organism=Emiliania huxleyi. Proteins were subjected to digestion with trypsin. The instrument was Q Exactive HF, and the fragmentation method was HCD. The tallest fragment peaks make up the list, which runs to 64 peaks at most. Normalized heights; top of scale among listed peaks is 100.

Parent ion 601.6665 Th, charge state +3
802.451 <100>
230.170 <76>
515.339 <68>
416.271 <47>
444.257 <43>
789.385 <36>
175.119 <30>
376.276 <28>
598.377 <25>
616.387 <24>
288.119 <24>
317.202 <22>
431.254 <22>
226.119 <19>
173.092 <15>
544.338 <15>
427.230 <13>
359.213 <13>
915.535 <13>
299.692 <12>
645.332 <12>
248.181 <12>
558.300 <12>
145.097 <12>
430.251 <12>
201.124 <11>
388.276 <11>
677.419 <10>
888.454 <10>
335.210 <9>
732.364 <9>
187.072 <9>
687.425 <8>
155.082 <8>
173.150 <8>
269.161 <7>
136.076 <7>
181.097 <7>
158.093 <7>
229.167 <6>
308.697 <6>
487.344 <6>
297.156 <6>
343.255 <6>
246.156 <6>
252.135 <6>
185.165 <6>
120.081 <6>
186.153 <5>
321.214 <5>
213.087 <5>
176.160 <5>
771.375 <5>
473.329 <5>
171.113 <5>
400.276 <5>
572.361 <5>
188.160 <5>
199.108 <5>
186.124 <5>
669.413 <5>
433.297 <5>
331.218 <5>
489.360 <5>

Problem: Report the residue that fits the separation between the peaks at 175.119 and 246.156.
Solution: The observed gap, 71.037, agrees with the residue mass of alanine (A), 71.037.

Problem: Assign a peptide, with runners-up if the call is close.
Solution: (tmt)-SVVTADIVGSSNPTAR (prob. 99%)

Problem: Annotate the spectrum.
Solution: 802.45 (b6+) | 230.17 (whole tag) | 515.34 (b3+) | 416.27 (b2+) | 444.26 (y4+) | 789.39 (y8+) | 175.12 (y1+) | 598.38 (b4-H2O+) | 616.39 (b4+) | 288.12 (int TAD) | 317.20 (b1+) | 173.09 (int TA) | 427.23 (y4-NH3+) | 915.54 (b7+) | 645.33 (y6+) | 558.30 (y5+) | 145.10 (int TA-CO) | 201.12 (int VT) | 388.28 (a2+) | 888.45 (y9+) | 732.36 (y7+) | 187.07 (int AD) | 687.43 (b5+) | 155.08 (int TA-H2O) | 181.10 (int PT-H2O) | 158.09 (y1-NH3+) | 487.34 (a3+) | 246.16 (y2+) | 771.38 (y8-H2O+) | 171.11 (int PT-CO) | 199.11 (int PT) | 669.41 (b5-H2O+)